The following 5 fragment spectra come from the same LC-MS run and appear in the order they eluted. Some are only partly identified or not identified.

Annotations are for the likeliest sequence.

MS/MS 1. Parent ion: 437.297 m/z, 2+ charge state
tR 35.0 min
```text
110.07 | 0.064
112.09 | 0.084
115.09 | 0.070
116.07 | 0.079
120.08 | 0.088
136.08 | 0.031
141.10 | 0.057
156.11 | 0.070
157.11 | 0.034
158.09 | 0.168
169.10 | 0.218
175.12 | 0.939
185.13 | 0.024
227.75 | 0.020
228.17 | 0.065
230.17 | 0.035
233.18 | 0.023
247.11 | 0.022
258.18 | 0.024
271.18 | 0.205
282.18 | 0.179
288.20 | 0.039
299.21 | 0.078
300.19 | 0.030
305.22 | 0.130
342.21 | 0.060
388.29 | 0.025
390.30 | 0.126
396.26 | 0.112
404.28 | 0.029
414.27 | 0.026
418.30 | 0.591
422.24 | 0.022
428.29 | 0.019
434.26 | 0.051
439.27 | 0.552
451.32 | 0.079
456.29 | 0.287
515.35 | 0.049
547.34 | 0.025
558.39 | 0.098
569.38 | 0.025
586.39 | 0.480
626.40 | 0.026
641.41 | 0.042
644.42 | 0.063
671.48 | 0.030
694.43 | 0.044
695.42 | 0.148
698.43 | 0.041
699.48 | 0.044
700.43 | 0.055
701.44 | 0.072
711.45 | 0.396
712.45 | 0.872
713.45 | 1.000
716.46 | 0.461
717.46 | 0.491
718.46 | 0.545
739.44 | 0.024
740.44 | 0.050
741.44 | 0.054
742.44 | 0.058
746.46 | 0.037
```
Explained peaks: no assignments
Assignment: no confident match

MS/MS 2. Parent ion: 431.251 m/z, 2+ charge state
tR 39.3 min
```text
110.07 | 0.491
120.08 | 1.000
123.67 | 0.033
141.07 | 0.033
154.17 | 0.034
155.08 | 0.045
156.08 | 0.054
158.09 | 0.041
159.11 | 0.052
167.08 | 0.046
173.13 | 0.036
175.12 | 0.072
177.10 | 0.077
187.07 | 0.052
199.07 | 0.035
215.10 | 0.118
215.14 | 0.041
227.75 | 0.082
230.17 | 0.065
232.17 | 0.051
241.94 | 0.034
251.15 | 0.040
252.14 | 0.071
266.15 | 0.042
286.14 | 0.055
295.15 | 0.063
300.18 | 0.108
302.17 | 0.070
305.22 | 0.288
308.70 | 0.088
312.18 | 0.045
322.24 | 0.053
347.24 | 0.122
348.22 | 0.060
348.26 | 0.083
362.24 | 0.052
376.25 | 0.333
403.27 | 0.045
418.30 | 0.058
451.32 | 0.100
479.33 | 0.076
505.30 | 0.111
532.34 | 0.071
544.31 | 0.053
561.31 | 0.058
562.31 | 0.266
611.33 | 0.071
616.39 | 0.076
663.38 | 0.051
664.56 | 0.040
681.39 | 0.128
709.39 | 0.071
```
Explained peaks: no assignments
Assignment: no reliable match

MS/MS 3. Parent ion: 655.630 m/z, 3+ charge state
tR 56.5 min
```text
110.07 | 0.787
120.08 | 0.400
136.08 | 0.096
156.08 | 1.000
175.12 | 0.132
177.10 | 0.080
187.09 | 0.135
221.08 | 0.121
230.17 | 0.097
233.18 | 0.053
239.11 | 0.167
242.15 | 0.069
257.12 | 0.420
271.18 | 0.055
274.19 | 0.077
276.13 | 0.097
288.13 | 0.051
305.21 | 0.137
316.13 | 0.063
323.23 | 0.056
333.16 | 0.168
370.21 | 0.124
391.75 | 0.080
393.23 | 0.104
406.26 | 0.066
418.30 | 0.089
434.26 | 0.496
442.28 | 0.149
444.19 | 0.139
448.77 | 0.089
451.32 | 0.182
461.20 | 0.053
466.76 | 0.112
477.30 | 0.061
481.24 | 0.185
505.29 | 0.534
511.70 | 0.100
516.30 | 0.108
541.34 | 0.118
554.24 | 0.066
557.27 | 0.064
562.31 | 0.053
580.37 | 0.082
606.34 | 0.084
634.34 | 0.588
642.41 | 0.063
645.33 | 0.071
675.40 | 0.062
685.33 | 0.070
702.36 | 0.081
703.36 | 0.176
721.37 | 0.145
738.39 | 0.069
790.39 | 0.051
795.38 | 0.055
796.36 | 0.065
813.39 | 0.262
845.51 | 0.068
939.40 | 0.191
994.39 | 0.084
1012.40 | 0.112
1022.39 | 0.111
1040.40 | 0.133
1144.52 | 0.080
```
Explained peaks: no assignments
Assignment: no peptide assigned

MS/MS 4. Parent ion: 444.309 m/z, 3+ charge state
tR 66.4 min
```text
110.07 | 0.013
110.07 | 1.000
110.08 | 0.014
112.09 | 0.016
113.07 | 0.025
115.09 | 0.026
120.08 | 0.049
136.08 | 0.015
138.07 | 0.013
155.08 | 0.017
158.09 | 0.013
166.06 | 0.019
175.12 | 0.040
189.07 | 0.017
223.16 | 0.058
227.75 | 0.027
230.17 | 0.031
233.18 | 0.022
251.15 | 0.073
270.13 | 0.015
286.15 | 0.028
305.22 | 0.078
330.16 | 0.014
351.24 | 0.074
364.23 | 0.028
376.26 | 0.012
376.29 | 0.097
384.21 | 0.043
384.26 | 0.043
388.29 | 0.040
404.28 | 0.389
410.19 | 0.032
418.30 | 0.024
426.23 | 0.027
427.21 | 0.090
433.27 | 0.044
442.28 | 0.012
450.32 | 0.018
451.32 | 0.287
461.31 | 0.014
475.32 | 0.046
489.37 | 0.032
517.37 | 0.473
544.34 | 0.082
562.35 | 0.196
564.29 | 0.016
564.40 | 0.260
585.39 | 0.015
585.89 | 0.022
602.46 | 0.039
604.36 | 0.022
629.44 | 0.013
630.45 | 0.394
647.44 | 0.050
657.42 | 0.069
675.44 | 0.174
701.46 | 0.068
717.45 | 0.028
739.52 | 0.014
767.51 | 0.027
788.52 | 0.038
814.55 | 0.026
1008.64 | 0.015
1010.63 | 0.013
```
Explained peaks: no assignments
Assignment: not identified

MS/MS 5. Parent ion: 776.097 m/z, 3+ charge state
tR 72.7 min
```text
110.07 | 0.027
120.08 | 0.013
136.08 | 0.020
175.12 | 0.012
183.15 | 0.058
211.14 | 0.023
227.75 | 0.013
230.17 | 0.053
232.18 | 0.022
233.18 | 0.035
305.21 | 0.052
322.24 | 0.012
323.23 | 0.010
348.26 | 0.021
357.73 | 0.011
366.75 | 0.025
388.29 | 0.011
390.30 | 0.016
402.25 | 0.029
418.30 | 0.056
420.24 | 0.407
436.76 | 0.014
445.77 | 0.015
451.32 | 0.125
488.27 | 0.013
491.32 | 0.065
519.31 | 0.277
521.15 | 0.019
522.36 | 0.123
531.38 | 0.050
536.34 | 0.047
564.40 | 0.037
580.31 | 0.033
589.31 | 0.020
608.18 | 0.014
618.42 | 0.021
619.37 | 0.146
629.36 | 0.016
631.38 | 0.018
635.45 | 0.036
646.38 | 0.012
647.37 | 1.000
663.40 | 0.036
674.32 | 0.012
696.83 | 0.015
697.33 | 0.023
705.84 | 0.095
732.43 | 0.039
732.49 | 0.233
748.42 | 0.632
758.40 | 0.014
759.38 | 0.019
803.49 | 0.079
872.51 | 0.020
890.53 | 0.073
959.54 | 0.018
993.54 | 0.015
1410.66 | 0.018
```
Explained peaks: no assignments
Assignment: unknown

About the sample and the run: The sample analysed here came from Homo sapiens. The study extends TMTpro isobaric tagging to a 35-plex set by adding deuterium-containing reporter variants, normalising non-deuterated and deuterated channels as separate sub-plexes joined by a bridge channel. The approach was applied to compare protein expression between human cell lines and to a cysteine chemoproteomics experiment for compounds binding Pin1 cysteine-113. Recorded for this sample: material: cells. The digesting enzyme was trypsin. Fragmentation mode: HCD.